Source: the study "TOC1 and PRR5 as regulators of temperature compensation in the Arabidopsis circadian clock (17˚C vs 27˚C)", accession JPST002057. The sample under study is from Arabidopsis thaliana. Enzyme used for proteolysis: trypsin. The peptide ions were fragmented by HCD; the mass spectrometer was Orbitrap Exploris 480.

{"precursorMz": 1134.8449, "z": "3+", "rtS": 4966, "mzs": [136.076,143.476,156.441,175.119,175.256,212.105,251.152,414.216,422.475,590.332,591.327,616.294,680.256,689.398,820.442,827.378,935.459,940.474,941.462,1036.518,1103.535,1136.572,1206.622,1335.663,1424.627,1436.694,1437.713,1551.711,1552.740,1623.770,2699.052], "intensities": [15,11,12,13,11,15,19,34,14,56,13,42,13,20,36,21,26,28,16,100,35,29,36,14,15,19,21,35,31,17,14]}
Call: IHYMAPNIYC[Carbamidomethyl]C[Carbamidomethyl]GAGTAADTEAVTDMVSSQLR (high)
Modified residues: carbamidomethylation on C10 and carbamidomethylation on C11 | Elemental formula: C142H224N40O49S4 | Calculated monoisotopic mass: 3401.5149 Da | Precursor error: -0.6 ppm | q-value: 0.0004 | Observed mass: 3401.513 Da | Residues whose order the peaks leave open: I1-H2, M4-A5, P6-N7, C10-A17, A21-V22, S27-L30
Ions assigned:
immonium Y	136.076
y1	175.119
PN internal	212.105
b2	251.152
b3	414.216
y5	590.332
b5	616.294
y6	689.398
y7	820.442
b7	827.378
y8	935.459
b8	940.474
y9	1036.518
b9	1103.535
y11	1206.622
y12	1335.663
y13	1436.694
y14	1551.711